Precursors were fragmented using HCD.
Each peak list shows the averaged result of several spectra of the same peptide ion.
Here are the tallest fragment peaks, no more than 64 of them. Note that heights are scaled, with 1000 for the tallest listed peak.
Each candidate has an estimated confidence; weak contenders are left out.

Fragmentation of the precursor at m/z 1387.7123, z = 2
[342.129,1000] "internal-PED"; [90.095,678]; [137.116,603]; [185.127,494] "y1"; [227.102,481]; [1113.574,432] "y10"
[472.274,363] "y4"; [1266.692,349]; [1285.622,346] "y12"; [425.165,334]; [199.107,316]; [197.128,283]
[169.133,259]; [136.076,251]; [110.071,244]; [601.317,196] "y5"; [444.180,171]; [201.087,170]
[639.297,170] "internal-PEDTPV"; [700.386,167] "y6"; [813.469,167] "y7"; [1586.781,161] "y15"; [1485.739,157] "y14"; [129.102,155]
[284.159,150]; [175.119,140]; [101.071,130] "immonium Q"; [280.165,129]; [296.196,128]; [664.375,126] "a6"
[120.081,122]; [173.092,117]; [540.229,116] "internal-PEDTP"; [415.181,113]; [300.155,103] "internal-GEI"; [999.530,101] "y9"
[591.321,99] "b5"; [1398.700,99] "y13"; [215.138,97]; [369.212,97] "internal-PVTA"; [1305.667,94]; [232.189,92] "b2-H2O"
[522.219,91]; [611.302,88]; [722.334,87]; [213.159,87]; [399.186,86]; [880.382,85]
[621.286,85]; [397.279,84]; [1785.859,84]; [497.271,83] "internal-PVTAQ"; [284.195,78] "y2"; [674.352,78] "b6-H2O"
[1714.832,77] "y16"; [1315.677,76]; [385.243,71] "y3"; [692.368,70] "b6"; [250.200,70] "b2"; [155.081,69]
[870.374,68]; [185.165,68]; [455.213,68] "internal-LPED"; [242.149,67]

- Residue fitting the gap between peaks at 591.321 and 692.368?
  The residue matching the gap of 101.047 is threonine (T), residue mass 101.048.

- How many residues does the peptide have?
  The peptide is 26 residues long.

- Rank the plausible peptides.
  K(+8)LPEDTPVTAQTSIGDNGEIVESTVR(+10) - confident, 99%

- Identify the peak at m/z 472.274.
  m/z 472.274 is due to y4, that is, the last 4 residues (STVR), charge 1+.

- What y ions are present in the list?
  y1, y2, y3, y4, y5, y6, y7, y9, y10, y12, y13, y14, y15 and y16.